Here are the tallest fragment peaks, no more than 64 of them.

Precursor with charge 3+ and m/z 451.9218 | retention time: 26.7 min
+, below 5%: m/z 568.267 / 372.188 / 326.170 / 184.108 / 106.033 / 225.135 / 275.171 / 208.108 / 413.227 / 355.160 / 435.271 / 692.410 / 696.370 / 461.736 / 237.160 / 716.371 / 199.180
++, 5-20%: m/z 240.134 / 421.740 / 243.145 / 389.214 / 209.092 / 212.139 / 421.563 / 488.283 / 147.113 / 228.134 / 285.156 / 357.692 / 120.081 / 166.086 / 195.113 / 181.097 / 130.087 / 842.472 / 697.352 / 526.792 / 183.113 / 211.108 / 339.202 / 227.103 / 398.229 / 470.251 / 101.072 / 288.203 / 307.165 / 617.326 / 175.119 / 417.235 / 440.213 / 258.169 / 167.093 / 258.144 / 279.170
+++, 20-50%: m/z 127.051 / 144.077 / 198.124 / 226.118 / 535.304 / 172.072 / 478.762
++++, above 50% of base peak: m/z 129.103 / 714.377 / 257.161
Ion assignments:
101.07 immonium Q
129.10 y1-H2O+
130.09 y1-NH3+
144.08 a1+
147.11 y1+
172.07 b1+
195.11 y3++
209.09 internal PE-H2O
227.10 internal PE
228.13 internal LN
243.15 internal NK
257.16 a2+
258.14 y2-NH3+
275.17 y2+
285.16 b2+
326.17 internal PEV
357.69 y6++
372.19 y3-NH3+
389.21 y3+
413.23 y7-NH3++
421.74 y7++
440.21 internal PEVN
470.25 y8-NH3++
478.76 y8++
488.28 y4+
526.79 y9-NH3++
535.30 y9++
617.33 y5+
696.37 y6-H2O+
697.35 y6-NH3+
714.38 y6+
842.47 y7+
Peptide call: [Carbamidomethyl]-NILNKPEVNQK
Confidence in the match: fairly confident
Other candidates: -
Calculated mass: 1352.7412 Da; Error: +1.7 ppm; Backbone bonds with an ion: 10 of 10; From protein: Kinesin-like protein KIF11 (KIF11, P52732); Precursor neutral mass: 1352.744 Da; Stretches of unproven order: none

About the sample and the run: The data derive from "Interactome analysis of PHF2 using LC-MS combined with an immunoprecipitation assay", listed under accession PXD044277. Material from Homo sapiens was analysed. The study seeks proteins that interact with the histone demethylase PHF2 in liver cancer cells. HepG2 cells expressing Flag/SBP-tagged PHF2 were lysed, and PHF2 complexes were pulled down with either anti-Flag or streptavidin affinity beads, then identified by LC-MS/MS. Recorded for this sample: strain: HepG2; material: cells; genotype: overexpression of Flag/SBP-tagged PHF2; extract: anti-Flag affinity pull-down; treatment: bait: Flag/SBP-PHF2. enzyme=trypsin. Instrument = Q Exactive; fragmentation = HCD.